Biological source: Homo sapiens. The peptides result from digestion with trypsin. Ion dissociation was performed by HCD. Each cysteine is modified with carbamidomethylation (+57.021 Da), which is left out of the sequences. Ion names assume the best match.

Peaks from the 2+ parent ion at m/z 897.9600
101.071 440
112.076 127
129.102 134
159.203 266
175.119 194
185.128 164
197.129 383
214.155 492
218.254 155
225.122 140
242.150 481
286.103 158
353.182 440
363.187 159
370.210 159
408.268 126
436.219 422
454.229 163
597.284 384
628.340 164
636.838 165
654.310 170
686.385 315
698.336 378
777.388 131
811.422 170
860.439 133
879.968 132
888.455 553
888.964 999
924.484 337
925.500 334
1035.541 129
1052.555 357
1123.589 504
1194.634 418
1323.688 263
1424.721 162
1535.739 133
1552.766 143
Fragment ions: {"363.187": "y3 +SEK", "597.284": "y5 +SF", "698.336": "y6 +T", "811.422": "y7 +L", "1052.555": "y9 +QL", "1123.589": "y10 +A", "1194.634": "y11 +A", "1323.688": "y12 +E", "1424.721": "y13 +T", "1552.766": "y14 +Q", "242.150": "b2 +QI", "370.210": "b3 +Q", "129.102": "y1-H2O", "1035.541": "y9-NH3", "1535.739": "y14-NH3", "225.122": "b2-NH3", "353.182": "b3-NH3", "454.229": "b4-NH3", "654.310": "b6-NH3", "101.071": "a1", "214.155": "a2", "888.455": "p-H2O^2+", "888.964": "p-NH3^2+"}
Putative IDs: {"QIQTEAAQLLTSFSEK picked at isotope +1": "65%", "Q[+0.9840]IQTEAAQLLTSFSEK": "15%", "QIQ[+0.9840]TEAAQLLTSFSEK": "10%"}
Protein: Regulator of microtubule dynamics protein 1 (RMDN1, Q96DB5); Position in protein: 298-313; Taxon: Homo sapiens; Measured neutral mass: 1793.905 Da (M+1 peak)